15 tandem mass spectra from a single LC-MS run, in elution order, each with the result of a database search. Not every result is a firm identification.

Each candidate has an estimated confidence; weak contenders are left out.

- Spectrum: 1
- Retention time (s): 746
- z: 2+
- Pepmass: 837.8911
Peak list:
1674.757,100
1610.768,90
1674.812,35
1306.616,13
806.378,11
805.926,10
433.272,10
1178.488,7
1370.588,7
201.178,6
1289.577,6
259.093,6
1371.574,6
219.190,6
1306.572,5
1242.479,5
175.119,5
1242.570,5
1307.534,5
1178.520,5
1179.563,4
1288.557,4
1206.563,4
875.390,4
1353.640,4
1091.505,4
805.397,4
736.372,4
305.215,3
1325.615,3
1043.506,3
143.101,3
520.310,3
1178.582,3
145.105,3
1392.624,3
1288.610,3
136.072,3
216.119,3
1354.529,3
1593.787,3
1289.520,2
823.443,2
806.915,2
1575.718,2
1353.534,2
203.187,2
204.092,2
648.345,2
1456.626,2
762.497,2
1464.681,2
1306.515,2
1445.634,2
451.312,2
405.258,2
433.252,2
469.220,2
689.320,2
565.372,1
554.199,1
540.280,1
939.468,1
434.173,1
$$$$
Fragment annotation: 175.119 y1+, 305.215 whole tag, 433.272 b1+, 469.220 y3+, 520.310 b2+, 689.320 y5+, 736.372 b4+, 805.397 b5-H2O+, 806.378 b5-NH3+, 1043.506 b7+, 1178.520 y10-CH4SO+, 1206.563 b8+, 1353.640 b9+
Possible identities:
#1 (+304.21)-QSSESYGYFM(+15.99)R: strong

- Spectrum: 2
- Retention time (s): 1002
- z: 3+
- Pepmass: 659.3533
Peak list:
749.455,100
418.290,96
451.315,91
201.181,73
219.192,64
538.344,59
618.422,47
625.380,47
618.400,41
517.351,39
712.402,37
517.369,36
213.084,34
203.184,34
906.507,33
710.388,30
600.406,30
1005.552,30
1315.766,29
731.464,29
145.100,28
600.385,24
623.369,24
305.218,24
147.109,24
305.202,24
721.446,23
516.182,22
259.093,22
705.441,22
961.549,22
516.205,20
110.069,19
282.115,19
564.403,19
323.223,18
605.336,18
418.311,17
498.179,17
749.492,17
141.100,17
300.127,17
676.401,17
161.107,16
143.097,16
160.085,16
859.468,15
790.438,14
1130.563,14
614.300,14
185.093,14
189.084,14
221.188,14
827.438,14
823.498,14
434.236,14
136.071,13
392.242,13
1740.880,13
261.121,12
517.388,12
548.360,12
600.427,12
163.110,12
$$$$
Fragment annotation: 418.290 b1+, 451.315 y1+, 517.369 b2+, 538.344 y2+, 600.406 b3-H2O+, 614.300 y9++, 618.422 b3+, 625.380 y3+, 712.402 y4+, 749.455 b4+, 827.438 y5+, 961.549 b6+, 1130.563 y8+
Possible identities:
#1 (+304.21)-LVTMPDSTDSSSK(+304.21): very strong

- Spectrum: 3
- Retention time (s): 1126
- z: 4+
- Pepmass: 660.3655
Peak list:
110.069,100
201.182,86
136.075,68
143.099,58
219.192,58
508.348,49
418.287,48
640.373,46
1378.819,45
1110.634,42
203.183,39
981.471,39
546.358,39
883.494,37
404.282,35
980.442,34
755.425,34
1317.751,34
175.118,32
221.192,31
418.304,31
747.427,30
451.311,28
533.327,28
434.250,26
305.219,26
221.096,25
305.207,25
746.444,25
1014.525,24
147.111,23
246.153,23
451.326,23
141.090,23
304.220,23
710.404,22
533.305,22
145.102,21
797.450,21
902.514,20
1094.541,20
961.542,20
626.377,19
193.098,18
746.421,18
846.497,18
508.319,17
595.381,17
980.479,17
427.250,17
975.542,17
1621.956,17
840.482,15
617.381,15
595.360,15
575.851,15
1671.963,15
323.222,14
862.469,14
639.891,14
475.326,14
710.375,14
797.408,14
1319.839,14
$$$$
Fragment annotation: 136.075 imm Y, 418.304 b1+, 451.311 y1+, 508.348 y2+, 595.381 y3+, 639.891 b6++, 710.404 y4+, 746.421 b8-NH3++, 797.450 y5+, 1621.956 b9+
Possible identities:
#1 (+304.21)-INGK(+304.21)QEVMIGYSDSGK(+304.21): strong

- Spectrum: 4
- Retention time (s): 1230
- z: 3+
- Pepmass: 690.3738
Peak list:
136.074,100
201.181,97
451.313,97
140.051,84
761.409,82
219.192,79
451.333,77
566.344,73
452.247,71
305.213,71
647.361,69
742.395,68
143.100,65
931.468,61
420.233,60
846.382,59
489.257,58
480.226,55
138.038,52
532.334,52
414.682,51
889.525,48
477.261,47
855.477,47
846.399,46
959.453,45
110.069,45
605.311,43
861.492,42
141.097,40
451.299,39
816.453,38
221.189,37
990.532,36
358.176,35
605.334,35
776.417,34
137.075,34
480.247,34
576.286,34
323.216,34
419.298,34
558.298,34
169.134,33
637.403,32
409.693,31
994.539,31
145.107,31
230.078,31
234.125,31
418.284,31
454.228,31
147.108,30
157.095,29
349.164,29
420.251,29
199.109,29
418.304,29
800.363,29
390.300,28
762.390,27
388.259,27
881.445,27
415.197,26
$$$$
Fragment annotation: 305.213 whole tag, 451.313 y1+, 452.247 b1+, 489.257 y6-NH3++, 647.361 y9++, 776.417 b4+, 889.525 b5+
Possible identities:
#1 (+304.21)-M(+15.99)PVQLVSPEGEMK(+304.21): weak

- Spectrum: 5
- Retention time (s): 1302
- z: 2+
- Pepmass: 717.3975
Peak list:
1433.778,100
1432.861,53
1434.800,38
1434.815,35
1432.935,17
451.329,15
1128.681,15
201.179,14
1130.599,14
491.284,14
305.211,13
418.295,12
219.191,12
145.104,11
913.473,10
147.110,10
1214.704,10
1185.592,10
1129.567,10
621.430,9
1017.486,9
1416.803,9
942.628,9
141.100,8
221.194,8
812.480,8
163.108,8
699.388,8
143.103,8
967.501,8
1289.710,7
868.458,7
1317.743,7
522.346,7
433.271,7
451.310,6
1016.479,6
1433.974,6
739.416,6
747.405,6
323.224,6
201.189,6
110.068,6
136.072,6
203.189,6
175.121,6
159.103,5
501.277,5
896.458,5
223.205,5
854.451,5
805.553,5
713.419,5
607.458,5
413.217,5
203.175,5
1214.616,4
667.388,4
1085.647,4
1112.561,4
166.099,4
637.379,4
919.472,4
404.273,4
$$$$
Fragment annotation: 175.121 y1+, 305.211 whole tag, 413.217 y4-NH3+, 418.295 b1+, 501.277 y5+, 747.405 b4+, 1016.479 y9+
Possible identities:
#1 (+304.21)-IAEEWAPASR: strong

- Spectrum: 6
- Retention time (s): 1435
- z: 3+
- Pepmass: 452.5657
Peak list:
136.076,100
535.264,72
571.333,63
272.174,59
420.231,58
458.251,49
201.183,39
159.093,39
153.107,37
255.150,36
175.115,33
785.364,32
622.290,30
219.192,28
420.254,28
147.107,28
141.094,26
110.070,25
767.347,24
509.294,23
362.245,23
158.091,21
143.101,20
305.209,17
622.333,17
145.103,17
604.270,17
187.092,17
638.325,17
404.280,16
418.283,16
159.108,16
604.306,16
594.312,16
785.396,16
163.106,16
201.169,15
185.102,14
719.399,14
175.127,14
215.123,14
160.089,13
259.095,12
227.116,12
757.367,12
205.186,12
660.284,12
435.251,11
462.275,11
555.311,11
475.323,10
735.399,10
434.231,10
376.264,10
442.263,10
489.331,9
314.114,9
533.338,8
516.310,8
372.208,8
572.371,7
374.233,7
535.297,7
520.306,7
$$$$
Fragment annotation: 136.076 imm Y, 158.091 y1-NH3+, 159.093 imm W, 255.150 y2-NH3+, 272.174 y2+, 305.209 whole tag, 458.251 y3+, 535.264 b2+, 571.333 y4+, 594.312 a3+, 622.290 b3+, 757.367 a4+, 767.347 b4-H2O+, 785.364 b4+
Possible identities:
#1 (+304.21)-DDSYLWPR: very strong

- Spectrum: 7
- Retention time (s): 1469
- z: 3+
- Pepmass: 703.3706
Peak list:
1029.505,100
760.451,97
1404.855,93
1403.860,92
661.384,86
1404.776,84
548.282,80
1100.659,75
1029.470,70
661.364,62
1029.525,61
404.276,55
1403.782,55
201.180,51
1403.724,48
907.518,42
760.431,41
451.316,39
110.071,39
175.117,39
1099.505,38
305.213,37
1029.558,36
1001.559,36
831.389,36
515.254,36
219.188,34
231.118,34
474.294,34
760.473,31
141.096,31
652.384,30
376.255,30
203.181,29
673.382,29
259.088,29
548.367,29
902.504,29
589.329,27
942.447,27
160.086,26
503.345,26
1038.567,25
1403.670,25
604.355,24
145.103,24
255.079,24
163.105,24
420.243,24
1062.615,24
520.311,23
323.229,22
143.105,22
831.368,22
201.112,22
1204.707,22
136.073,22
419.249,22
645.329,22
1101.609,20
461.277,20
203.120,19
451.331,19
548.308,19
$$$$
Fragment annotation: 175.117 y1+, 305.213 whole tag, 419.249 b1+, 461.277 internal IVFT, 515.254 y9++, 520.311 a2+, 548.308 b2+, 645.329 y5+, 661.384 b3+, 760.451 b4+, 831.389 y7+, 907.518 b5+, 1029.505 y9+
Possible identities:
#1 (+304.21)-NEIVFTAPTGEEINNR: very strong

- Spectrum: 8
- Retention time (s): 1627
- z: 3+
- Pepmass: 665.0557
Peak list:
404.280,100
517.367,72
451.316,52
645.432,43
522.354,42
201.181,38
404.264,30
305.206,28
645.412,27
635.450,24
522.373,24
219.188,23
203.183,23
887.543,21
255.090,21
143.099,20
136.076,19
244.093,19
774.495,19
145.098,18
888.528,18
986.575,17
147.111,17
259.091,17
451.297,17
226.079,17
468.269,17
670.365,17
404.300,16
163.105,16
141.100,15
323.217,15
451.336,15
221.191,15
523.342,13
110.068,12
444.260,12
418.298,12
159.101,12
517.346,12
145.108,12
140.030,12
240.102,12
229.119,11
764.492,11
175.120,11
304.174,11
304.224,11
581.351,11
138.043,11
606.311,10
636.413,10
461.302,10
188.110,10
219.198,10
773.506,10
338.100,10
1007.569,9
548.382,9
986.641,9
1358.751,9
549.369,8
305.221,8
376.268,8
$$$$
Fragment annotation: 404.280 b1+, 451.316 y1+, 517.367 b2+, 522.354 y2+, 635.450 y3+, 645.432 b3+, 764.492 y4+, 887.543 b5+, 986.575 b6+, 1007.569 y6+
Possible identities:
#1 (+304.21)-VIQQNVENELAK(+304.21): very strong

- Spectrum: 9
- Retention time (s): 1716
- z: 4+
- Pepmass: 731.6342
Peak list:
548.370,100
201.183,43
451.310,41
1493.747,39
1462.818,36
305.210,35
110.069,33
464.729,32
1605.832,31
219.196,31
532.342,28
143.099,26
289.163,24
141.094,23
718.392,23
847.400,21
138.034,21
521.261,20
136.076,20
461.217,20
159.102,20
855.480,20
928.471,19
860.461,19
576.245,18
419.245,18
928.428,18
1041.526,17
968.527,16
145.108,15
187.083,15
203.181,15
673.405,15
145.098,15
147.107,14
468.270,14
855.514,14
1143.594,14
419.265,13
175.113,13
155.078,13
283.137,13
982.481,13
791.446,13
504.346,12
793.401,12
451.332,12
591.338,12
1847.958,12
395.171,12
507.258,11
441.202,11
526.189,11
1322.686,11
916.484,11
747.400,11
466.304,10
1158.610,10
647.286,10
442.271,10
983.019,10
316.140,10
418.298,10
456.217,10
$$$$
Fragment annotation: 110.069 imm H, 305.210 whole tag, 419.245 b4-H2O++, 451.310 y1+, 504.346 a2+, 532.342 b2+, 548.370 y2+, 791.446 y4+, 855.480 b4+, 860.461 b12++, 916.484 b13-NH3++, 982.481 b14++, 1493.747 b10+
Possible identities:
#1 (+304.21)-NLWHLSHEGDILEDPANEPK(+304.21) with an M+1 precursor: strong

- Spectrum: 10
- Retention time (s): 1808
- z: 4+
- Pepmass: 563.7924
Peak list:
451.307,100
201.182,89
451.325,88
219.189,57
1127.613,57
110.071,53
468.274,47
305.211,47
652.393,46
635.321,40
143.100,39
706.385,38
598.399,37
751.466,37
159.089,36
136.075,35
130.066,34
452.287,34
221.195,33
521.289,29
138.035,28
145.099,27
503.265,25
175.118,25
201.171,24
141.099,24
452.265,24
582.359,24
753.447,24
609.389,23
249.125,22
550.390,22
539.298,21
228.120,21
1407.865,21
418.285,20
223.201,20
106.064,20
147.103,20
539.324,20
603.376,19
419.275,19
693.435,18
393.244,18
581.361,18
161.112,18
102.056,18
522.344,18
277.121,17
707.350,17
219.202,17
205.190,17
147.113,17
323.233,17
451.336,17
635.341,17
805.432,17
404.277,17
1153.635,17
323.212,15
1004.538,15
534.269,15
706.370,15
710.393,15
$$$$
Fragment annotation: 102.056 imm E, 305.211 whole tag, 451.325 y1+, 521.289 b2+, 581.361 y2-NH3+, 635.321 b3+, 706.370 b4+, 710.393 y3-NH3+, 805.432 b5+, 1004.538 b7+
Possible identities:
#1 (+304.21)-SENAVQANMEFEFK(+304.21): strong

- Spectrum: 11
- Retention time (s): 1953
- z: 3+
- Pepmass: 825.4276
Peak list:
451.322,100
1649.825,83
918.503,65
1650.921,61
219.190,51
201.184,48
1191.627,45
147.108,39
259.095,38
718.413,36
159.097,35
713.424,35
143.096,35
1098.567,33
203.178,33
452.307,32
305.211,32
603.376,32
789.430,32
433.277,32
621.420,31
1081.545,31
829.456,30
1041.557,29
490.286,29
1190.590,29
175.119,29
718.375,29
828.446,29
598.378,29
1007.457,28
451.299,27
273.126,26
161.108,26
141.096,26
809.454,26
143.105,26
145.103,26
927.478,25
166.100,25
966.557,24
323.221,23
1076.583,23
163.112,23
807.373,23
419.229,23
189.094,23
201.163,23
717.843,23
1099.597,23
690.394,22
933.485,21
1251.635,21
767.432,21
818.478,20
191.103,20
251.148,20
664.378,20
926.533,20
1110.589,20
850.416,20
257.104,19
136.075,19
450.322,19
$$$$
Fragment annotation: 305.211 whole tag, 433.277 b2+, 451.322 y1+, 490.286 b3+, 598.378 y2+, 603.376 b4+, 713.424 y3+, 718.413 b5+, 789.430 b6+, 828.446 y4+, 829.456 y4+ iso1, 1041.557 y6+, 1081.545 y7-NH3+, 1098.567 y7+, 1190.590 b10+
Possible identities:
#1 (+304.21)-GAGLDAETGNWGNVDDFK(+304.21): strong

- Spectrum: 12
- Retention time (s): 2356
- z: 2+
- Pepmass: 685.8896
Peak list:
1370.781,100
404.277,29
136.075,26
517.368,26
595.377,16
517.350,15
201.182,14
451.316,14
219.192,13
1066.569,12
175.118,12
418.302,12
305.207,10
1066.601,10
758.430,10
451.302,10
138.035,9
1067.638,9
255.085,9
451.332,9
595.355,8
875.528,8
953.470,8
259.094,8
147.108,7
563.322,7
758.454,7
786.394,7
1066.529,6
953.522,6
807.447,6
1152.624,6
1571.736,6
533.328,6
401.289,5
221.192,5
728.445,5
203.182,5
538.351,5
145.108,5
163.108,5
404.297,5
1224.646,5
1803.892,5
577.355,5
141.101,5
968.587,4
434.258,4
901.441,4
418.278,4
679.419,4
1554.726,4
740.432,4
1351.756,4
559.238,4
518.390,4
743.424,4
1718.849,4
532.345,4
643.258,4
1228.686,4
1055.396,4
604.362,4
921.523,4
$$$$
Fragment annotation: 175.118 y1+, 418.302 b1+, 532.345 b2+, 563.322 y4+, 679.419 b3+, 921.523 b5+, 953.470 y7+
Possible identities:
#1 (+304.21)-LNFELFQR: strong

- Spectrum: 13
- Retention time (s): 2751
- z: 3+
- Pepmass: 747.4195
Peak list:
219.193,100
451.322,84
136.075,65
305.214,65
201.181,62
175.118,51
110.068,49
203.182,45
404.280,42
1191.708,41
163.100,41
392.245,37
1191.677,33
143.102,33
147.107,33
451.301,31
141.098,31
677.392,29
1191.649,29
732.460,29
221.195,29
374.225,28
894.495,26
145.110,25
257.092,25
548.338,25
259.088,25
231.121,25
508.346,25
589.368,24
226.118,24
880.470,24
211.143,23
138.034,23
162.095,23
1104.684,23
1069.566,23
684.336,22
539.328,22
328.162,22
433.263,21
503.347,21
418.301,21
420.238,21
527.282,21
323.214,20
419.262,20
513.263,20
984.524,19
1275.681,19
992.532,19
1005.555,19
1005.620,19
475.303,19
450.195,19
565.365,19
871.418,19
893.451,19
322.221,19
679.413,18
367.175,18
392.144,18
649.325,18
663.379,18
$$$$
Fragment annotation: 305.214 whole tag, 433.263 b1+, 451.322 y1+, 548.338 y2-NH3+, 565.365 y2+, 677.392 b3+, 679.413 y3+, 894.495 y6+, 992.532 b6+
Possible identities:
#1 (+304.21)-QMISEVLQLSGANNK(+304.21): strong

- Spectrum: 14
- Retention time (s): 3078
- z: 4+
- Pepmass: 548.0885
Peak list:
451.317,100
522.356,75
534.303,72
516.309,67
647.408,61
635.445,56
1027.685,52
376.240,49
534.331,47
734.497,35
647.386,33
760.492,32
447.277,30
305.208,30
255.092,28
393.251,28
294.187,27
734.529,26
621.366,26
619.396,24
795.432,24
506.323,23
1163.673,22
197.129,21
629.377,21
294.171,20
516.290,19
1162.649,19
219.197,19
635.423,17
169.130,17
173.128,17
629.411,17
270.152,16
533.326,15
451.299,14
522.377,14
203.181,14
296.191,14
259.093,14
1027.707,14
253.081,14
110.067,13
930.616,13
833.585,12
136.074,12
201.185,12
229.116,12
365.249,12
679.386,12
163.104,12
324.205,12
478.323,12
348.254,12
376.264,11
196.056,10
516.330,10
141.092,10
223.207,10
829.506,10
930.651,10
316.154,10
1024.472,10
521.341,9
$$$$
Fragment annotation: 348.254 a1+, 393.251 internal PPVV, 451.317 y1+, 506.323 a3+, 516.309 b3-H2O+, 522.356 y2+, 619.396 y9-H2O++, 635.445 y3+, 647.408 b4+, 734.497 y4+, 760.492 b5+, 829.506 b6-H2O+, 833.585 y5+, 930.616 y6+, 1027.685 y7+, 1162.649 b9+
Possible identities:
#1 (+304.21)-AASILSSLDPPVVLAK(+304.21): very strong

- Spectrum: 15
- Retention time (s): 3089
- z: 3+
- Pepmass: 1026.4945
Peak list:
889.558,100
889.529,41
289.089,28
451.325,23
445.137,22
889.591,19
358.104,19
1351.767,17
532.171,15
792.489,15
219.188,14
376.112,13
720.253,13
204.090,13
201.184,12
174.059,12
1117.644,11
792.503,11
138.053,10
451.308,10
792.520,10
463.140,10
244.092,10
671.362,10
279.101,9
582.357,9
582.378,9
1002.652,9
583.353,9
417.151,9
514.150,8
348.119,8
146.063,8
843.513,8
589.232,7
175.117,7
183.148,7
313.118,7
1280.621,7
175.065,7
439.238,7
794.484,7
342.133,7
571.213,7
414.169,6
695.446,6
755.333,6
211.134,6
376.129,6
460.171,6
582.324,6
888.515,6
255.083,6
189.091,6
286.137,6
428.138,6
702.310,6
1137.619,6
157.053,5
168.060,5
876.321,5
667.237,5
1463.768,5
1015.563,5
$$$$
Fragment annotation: 146.063 a1+, 174.059 b1+, 244.092 internal NE, 279.101 internal YD, 289.089 b2+, 348.119 a3+, 358.104 b3-H2O+, 376.112 b3+, 439.238 internal PPIM, 445.137 b4-H2O+, 451.325 y1+, 460.171 internal DTNE, 532.171 b5-H2O+, 582.357 y2+, 695.446 y3+, 720.253 b7-H2O+, 792.489 y4+, 889.558 y5+, 1002.652 y6+, 1117.644 y7+, 1351.767 y9+
Possible identities:
#1 (+42.01)-MDSSSTSSSIDTNEELAYDLPPIMK(+304.21): strong

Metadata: Organism of origin: Arachis hypogaea. Conditions of this sample: run type: fraction series; material: shell; extract: high-pH reversed-phase peptide fraction; itraq channels: mixed treatment conditions. Digestion was done with trypsin. These spectra were measured on TripleTOF 5600.